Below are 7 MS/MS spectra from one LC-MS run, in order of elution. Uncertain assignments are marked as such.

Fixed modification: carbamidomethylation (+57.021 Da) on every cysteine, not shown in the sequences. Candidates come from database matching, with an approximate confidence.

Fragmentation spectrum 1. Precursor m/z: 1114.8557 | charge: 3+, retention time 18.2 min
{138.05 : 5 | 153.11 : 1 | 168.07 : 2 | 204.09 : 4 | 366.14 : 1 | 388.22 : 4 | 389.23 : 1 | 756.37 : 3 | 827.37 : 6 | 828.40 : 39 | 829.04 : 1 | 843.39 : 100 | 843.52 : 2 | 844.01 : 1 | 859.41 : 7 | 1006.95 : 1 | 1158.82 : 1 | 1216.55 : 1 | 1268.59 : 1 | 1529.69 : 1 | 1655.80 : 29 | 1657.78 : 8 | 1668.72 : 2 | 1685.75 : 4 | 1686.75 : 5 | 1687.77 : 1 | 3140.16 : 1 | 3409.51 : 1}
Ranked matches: not identified

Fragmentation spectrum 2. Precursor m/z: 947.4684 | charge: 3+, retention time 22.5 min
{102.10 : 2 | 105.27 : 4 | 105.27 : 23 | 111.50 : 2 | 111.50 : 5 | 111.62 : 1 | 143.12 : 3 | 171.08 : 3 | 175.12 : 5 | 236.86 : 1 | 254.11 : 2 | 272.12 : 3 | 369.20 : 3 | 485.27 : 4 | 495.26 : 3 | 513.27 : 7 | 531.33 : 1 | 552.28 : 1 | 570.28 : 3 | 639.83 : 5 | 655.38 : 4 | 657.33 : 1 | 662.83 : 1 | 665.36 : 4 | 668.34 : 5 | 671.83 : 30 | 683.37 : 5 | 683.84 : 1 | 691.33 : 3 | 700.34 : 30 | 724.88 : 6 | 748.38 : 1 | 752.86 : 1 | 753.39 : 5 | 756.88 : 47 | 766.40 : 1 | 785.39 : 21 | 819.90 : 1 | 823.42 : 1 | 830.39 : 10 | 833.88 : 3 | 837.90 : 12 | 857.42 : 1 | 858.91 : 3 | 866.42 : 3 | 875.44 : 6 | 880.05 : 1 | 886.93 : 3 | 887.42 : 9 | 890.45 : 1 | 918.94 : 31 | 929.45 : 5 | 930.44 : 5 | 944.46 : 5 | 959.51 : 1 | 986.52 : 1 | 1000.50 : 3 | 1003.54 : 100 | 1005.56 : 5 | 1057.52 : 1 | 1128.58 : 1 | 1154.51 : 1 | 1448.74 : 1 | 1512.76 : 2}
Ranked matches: {"LLNETRDMLESPDFSTVLNTCLNR via the M+2 peak": "tentative, 40%", "MGFHVIYKTPCGLCLRTMQEIER via the M+1 peak": "doubtful, 15%"}
The evidence is split between these peptides.
Fragment ions (best match):
y1+: 175.12
y8++: 495.26
y11++: 662.83
b12-H2O++: 691.33
b12++: 700.34
y7+: 890.45

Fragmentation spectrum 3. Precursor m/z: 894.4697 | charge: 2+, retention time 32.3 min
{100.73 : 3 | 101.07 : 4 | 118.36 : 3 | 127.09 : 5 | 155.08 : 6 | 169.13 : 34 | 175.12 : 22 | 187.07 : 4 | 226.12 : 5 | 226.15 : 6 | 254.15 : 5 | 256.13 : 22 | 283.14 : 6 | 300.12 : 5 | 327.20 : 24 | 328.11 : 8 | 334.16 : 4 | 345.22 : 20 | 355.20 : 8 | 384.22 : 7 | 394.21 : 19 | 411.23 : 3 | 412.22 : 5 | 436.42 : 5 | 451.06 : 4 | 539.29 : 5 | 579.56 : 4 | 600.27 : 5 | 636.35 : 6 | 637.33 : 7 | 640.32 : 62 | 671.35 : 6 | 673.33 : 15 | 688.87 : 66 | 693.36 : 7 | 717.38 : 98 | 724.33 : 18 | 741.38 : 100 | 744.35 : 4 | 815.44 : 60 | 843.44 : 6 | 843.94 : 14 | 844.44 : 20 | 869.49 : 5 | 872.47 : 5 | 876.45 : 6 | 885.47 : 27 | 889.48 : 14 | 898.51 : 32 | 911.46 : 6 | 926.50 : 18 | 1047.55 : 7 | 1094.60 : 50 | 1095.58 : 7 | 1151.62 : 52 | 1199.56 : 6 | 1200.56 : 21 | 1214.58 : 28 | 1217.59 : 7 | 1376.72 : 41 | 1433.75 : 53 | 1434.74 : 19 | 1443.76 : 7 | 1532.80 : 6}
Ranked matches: {"TGPVGPQGPAGKP[+15.9949]GPEGLR": "leaning, 65%"}
Fragment ions:
imm(Q): 101.07
int. GP-CO: 127.09
int. GP: 155.08
y1+: 175.12
int. EG: 187.07
int. PQ: 226.12
int. GPV: 254.15
b3+: 256.13
int. GPQ: 283.14
a4+: 327.20
y3+: 345.22
b4+: 355.20
a5+: 384.22
b5-H2O+: 394.21
b5+: 412.22
y11-NH3++: 539.29
b7+: 637.33
y14++: 688.87
y15++: 717.38
y7+: 741.38
y17++: 815.44
y18++: 843.94
y18++ isotope: 844.44
y8+: 869.49
p-H2O++: 885.47
y9+: 926.50
b12+: 1047.55
y11+: 1094.60
y12+: 1151.62
y14+: 1376.72
y15+: 1433.75

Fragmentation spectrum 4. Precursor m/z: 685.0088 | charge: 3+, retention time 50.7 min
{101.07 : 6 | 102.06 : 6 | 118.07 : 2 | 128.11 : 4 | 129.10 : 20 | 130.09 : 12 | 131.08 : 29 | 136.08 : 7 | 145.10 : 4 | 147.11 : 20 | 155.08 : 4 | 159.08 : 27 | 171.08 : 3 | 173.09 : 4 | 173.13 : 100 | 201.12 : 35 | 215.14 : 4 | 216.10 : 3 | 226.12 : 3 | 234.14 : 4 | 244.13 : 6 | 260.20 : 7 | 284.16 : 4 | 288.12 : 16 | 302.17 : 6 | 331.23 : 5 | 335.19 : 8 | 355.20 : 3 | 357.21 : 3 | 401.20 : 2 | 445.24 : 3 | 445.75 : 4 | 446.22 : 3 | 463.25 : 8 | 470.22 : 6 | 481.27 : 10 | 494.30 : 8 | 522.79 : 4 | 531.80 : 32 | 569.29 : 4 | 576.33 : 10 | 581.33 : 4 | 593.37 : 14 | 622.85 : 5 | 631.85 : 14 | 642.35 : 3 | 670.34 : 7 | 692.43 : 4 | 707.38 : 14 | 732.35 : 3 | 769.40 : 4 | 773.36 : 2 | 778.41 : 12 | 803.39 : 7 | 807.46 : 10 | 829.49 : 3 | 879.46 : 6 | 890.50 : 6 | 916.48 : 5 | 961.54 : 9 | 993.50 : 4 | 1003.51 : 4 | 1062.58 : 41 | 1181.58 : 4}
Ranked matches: {"SAELN[+0.9840]KEVSTNTAMIQTSK": "fairly confident, 95%"}
Monoisotopic mass: 2052.0045 Da
Precursor error: +0.0 ppm
Matched intensity: 35%
Taxon: Homo sapiens
Fragment ions:
imm(Q): 101.07
imm(E): 102.06
y1-H2O+: 129.10
y1-NH3+: 130.09
a2+: 131.08
y1+: 147.11
b2+: 159.08
y2+: 234.14
b3+: 288.12
y3+: 335.19
int. LN[+0.9840]K: 357.21
b4+: 401.20
y4-H2O+: 445.24
y4-NH3+: 446.22
y4+: 463.25
y5+: 576.33
y6+: 707.38
y14++: 769.40
b7+: 773.36
y7+: 778.41
y8+: 879.46
y9+: 993.50
y11+: 1181.58

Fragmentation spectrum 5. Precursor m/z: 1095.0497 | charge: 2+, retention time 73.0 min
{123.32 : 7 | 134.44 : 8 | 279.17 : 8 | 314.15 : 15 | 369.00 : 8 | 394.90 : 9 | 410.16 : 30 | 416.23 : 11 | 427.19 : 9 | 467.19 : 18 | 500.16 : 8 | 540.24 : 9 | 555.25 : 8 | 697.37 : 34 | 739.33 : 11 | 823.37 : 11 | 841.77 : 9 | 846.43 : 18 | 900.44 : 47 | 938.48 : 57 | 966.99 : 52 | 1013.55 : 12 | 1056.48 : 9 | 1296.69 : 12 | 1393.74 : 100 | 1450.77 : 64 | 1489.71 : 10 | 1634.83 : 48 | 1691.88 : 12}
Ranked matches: {"GAQGP[+15.9949]AGP[+15.9949]AGPP[+15.9949]GLIGEQGISGPR": "tentative, 40%"}
Fragment ions:
b4+: 314.15
b5-NH3+: 410.16
y4+: 416.23
b5+: 427.19
b7+: 555.25
y14++: 697.37
b9+: 739.33
y18++: 846.43
y9+: 900.44
y20++: 938.48
y21++: 966.99
y10+: 1013.55
y13+: 1296.69
y14+: 1393.74
y15+: 1450.77
y17+: 1634.83
y18+: 1691.88

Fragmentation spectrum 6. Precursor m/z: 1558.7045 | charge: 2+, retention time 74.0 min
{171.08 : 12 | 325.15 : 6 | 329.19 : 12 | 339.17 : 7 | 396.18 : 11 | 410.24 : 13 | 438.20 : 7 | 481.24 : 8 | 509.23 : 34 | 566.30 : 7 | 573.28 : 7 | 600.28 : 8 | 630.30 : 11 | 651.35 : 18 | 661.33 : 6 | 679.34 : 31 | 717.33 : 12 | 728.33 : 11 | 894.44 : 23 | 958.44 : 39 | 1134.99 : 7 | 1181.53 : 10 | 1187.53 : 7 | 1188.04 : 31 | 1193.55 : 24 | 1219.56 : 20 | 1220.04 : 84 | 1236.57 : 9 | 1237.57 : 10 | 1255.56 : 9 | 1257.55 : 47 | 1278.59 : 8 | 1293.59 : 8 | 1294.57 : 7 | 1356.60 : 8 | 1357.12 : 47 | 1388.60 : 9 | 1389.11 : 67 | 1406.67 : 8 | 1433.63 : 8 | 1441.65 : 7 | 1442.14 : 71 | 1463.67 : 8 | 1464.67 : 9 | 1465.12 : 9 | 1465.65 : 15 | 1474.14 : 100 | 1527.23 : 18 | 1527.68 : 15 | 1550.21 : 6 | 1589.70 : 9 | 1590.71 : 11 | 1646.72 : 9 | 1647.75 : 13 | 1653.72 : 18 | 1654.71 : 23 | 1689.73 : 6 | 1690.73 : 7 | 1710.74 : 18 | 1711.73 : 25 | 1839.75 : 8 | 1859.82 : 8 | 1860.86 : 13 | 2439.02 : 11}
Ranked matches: {"GLP[+15.9949]GP[+15.9949]PGAP[+15.9949]GPQGFQGPP[+15.9949]GEP[+15.9949]GEP[+15.9949]GASGPM[+15.9949]GPR": "doubtful, 20%", "GLP[+15.9949]GPP[+15.9949]GAP[+15.9949]GPQGFQGP[+15.9949]PGEP[+15.9949]GEP[+15.9949]GASGPM[+15.9949]GPR": "doubtful, 15%"}
These differ only in where the modification sits.
Fragment ions (best match):
int. GP[+15.9949]PG: 325.15
y3+: 329.19
int. P[+15.9949]PGA: 339.17
int. P[+15.9949]GPQ: 396.18
int. P[+15.9949]GP[+15.9949]PG: 438.20
y6-CH4SO+: 566.30
y5+: 573.28
int. P[+15.9949]GPQGF: 600.28
y6+: 630.30
a8+: 651.35
b8-H2O+: 661.33
b8+: 679.34
y7+: 717.33
y10-CH4SO+: 894.44
y10+: 958.44
y13-CH4SO+: 1193.55
y13+: 1257.55
b15+: 1406.67
y17+: 1653.72
y18+: 1710.74
y18+ isotope: 1711.73

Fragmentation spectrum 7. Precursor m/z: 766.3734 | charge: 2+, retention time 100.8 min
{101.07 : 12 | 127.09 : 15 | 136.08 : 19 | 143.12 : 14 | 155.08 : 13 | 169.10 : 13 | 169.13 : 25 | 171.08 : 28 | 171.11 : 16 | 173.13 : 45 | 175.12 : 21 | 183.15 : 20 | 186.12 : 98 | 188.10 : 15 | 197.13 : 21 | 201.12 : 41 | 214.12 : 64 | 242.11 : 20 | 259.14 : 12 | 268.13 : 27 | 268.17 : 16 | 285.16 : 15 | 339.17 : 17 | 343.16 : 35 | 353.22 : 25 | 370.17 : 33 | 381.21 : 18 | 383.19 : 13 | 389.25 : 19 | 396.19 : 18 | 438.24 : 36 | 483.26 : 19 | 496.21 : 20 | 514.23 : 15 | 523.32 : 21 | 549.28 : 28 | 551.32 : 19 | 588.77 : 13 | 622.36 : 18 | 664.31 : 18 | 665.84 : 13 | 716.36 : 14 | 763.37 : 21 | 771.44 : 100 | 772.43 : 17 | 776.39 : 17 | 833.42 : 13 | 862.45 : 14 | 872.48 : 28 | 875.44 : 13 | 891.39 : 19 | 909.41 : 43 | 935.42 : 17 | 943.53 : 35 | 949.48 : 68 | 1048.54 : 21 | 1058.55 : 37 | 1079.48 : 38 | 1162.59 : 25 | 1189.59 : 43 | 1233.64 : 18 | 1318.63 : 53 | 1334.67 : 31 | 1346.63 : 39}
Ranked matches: {"NVEMDATPGIDLTR": "confident, 99%"}
Monoisotopic mass: 1530.7348 Da
Precursor error: -1.7 ppm
Matched intensity: 33%
Taxon: Homo sapiens
Fragment ions:
y1+: 175.12
a2+: 186.12
b2+: 214.12
y2-NH3+: 259.14
int. PGI: 268.17
b3+: 343.16
y3+: 389.25
y7+: 771.44
y8+: 872.48
y9+: 943.53
y10+: 1058.55
y11+: 1189.59
y12+: 1318.63

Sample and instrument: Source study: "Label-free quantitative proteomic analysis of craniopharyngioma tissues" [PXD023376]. Sample source (organism): Homo sapiens. Sample details: material: tumor tissue; clinical group: papillary craniopharyngioma. Digest: trypsin. Instrument used: Q Exactive Plus. Fragmentation used: HCD.